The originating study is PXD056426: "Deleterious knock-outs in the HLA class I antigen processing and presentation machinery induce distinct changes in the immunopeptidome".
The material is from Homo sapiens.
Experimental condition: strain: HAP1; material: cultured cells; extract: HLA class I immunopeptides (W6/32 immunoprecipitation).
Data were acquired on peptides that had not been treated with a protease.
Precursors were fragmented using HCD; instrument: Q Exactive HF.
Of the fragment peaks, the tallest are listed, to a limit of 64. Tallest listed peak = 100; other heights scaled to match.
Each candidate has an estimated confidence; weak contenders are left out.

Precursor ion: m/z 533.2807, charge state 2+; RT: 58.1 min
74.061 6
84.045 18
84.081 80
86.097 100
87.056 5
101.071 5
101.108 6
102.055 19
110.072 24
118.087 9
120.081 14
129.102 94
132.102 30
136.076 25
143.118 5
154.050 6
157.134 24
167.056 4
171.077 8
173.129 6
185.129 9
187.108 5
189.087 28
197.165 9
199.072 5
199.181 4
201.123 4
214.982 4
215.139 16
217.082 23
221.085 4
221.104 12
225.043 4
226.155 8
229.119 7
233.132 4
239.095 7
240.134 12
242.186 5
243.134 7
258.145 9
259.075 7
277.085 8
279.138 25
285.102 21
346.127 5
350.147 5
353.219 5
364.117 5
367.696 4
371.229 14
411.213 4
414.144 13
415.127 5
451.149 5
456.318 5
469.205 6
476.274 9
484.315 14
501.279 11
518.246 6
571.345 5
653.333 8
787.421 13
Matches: {"KEIISSEM[+15.9949]L": "very high, 99%"}
PTMs: oxidation on M8 | Error: +4.2 ppm | Bond coverage: 6 of 8 | Species: Homo sapiens | Stretches of unproven order: K1-E2, S6-E7
Identified fragments: imm L/I at 86.10 | imm K-NH3 at 84.08 | y1 at 132.10 | y2 at 279.14 | imm E at 102.06 | imm E-H2O at 84.05 | y2-CH4SO at 215.14 | b4 at 484.32 | b3 at 371.23 | b7 at 787.42 | b2-H2O at 240.13 | parent-CH4SO++ at 501.28 | b2 at 258.15 | a1 at 101.11 | y5-CH4SO at 518.25 | b5 at 571.35 | int(SSEM[+15.9949]) at 451.15 | a4 at 456.32 | b3-H2O at 353.22 | int(SEM[+15.9949]) at 364.12